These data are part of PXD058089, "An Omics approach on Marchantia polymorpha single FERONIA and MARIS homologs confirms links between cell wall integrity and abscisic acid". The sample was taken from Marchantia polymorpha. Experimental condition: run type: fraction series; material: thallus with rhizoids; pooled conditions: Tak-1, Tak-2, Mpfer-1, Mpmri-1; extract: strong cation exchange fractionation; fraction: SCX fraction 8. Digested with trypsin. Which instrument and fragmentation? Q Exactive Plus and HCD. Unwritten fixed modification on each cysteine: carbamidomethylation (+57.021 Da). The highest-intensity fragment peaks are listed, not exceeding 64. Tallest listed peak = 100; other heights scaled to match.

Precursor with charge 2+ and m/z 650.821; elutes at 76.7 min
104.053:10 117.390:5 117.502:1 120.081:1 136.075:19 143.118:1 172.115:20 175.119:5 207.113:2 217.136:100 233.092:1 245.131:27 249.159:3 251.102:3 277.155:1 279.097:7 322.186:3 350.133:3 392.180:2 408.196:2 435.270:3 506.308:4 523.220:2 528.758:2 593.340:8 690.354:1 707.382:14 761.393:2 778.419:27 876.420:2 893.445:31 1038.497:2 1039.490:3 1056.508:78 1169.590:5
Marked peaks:
  217.14 a2
  1056.51 y9
  893.45 y8
  245.13 b2
  778.42 y7
  136.08 imm Y
  707.38 y6
  104.05 imm M
  593.34 y5
  279.10 internal YD
  175.12 y1
  1169.59 y10
  506.31 y4
  322.19 y2
  249.16 internal IY-CO
  251.10 internal YD-CO
  435.27 y3
  1039.49 y9-NH3
  350.13 internal YDA
  523.22 b4
  876.42 y8-NH3
  528.76 y9++
  761.39 y7-NH3
  392.18 internal IYD
  1038.50 y9-H2O
  408.20 b3
  120.08 imm F
  690.35 y6-NH3
  277.16 internal IY
Candidate: MIYDANSALFR
Match confidence: 0.99
PTMs: none
Share of listed intensity explained: 93%
Cleavages seen: 10 of 10
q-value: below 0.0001
Measured neutral mass: 1299.627 Da
Order not fixed by the main ion series: none